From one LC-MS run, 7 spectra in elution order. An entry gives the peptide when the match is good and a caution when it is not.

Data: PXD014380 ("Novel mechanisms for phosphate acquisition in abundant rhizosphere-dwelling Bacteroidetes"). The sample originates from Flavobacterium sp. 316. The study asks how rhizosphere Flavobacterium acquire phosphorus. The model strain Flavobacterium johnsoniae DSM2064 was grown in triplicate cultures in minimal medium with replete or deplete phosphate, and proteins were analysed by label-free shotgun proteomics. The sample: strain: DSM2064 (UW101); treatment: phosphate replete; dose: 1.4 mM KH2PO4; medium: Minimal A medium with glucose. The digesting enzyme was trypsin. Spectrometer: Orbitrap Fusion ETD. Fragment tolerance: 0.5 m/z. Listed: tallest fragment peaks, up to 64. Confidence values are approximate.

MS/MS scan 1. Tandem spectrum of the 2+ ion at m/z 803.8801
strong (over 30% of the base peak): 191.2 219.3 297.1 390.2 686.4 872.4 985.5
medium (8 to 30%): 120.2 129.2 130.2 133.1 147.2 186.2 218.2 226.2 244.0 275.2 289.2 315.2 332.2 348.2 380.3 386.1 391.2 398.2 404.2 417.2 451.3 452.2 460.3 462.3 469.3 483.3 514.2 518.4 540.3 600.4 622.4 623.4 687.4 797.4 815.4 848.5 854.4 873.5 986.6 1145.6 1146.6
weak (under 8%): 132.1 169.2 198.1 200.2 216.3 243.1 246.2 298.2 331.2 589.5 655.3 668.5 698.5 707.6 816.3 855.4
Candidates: no confident match

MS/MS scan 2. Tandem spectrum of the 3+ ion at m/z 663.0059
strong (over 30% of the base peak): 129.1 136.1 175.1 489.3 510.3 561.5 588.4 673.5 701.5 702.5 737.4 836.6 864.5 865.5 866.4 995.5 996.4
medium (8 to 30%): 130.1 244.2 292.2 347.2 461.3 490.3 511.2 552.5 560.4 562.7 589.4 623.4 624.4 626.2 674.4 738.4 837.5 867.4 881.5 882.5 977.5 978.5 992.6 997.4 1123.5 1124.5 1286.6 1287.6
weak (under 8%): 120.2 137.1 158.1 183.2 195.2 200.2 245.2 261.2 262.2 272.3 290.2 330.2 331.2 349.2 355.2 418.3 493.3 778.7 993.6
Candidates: not identified

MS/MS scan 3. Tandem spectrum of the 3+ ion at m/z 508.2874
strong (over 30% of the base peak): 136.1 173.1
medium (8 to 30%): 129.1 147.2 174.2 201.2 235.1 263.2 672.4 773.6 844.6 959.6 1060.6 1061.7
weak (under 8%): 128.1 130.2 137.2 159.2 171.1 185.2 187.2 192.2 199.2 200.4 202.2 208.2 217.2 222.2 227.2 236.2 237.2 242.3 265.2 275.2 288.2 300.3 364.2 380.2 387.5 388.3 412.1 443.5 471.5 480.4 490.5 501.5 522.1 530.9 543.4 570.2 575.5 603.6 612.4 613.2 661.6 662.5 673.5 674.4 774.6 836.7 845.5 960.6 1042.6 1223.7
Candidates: unassigned

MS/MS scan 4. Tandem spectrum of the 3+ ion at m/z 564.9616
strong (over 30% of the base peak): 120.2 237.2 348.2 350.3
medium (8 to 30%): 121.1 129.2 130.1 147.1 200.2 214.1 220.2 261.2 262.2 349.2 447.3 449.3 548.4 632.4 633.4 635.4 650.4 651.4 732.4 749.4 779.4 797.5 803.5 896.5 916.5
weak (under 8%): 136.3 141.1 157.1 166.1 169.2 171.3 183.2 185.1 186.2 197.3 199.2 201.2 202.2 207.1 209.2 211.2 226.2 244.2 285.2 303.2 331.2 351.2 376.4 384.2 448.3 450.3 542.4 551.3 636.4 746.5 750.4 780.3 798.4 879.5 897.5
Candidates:
#1 VHIVNSFFNSTVSNK, 0.99
Formula: C76H117N21O23; Mass error: -0.1 ppm; Bonds covered: 12 of 14
Explained peaks: immonium F = 120.2, y1-H2O+ = 129.2, y1+ = 147.1, a2+ = 209.2, b2+ = 237.2, y2-NH3+ = 244.2, y2+ = 261.2, y3-NH3+ = 331.2, y3+ = 348.2, b3+ = 350.3, b3+ iso1 = 351.2, y4+ = 447.3, y4+ iso1 = 448.3, b4+ = 449.3, y5+ = 548.4, b6-H2O+ = 632.4, y6+ = 635.4, y6+ iso1 = 636.4, b6+ = 650.4, b6+ iso1 = 651.4, y7-NH3+ = 732.4, y7+ = 749.4, y7+ iso1 = 750.4, b7-H2O+ = 779.4, b7-H2O+ iso1 = 780.3, b7+ or y14++ = 797.5, y8-NH3+ = 879.5, y8+ = 896.5, y8+ iso1 = 897.5

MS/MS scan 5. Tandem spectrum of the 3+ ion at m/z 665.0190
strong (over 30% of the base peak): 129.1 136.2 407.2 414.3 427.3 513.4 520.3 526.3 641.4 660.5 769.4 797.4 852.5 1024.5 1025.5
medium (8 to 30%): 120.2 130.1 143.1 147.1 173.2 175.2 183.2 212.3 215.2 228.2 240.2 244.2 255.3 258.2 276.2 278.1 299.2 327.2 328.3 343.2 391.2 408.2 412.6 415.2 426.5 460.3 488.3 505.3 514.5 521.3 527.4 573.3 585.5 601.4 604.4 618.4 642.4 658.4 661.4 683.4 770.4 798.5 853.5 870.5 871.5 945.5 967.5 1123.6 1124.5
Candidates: no peptide assigned

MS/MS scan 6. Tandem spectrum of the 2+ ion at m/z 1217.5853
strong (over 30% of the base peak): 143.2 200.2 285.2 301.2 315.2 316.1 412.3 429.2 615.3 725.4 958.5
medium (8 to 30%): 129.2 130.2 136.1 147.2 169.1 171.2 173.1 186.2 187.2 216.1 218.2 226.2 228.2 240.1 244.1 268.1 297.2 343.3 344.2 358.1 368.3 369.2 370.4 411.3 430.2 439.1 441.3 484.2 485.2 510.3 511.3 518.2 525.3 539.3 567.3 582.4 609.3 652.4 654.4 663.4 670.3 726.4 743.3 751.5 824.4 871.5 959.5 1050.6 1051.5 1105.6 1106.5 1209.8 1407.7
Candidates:
#1 AAGLADQ[+0.9840]GVATSADVFSQQWNPAK as its M+1 isotope, 0.65
#2 AAGLADQGVATSADVFSQ[+0.9840]QWNPAK as its M+1 isotope, 0.15
#3 AAGLADQGVATSADVFSQQWNPAK as its M+2 isotope, 0.10
Explained peaks under the best match: y1-H2O+ = 129.2, b2+ = 143.2, y1+ = 147.2, b3+ = 200.2, y2+ = 218.2, a4+ = 285.2, y3-H2O+ = 297.2, y3+ = 315.2, y4-H2O+ = 411.3, y4-NH3+ = 412.3, y4+ = 429.2, y4+ iso1 = 430.2, y5+ = 615.3, y6-H2O+ = 725.4, y6+ = 743.3, y7+ = 871.5, y8+ = 958.5, y8+ iso1 = 959.5, y9+ = 1105.6, y9+ iso1 = 1106.5

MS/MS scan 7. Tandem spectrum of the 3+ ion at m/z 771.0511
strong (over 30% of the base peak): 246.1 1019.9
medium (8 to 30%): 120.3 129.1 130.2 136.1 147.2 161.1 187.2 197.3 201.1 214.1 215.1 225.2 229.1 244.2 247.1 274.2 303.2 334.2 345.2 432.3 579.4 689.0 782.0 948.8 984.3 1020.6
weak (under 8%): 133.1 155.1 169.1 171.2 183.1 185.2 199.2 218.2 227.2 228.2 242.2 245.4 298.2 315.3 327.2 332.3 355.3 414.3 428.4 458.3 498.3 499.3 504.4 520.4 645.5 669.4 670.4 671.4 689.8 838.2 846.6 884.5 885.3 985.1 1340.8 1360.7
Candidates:
#1 C[+57.0215]IAAGFEAN[+0.9840]IRVESNVFEGVK, 0.70
#2 C[+57.0215]IAAGFEANIRVESN[+0.9840]VFEGVK, 0.25
Explained peaks under the best match: immonium F = 120.3, y1-H2O+ = 129.1, a1+ = 133.1, y1+ = 147.2, y2-H2O+ = 228.2, y2-NH3+ = 229.1, y2+ or a2+ = 246.1, b2+ = 274.2, y3+ = 303.2, b3-H2O+ = 327.2, b3+ = 345.2, y4-H2O+ = 414.3, y4+ = 432.3, y5+ = 579.4, y12++ = 689.0, y14++ = 782.0, y15++ = 846.6, y17++ = 948.8, y18++ = 984.3, y19++ = 1019.9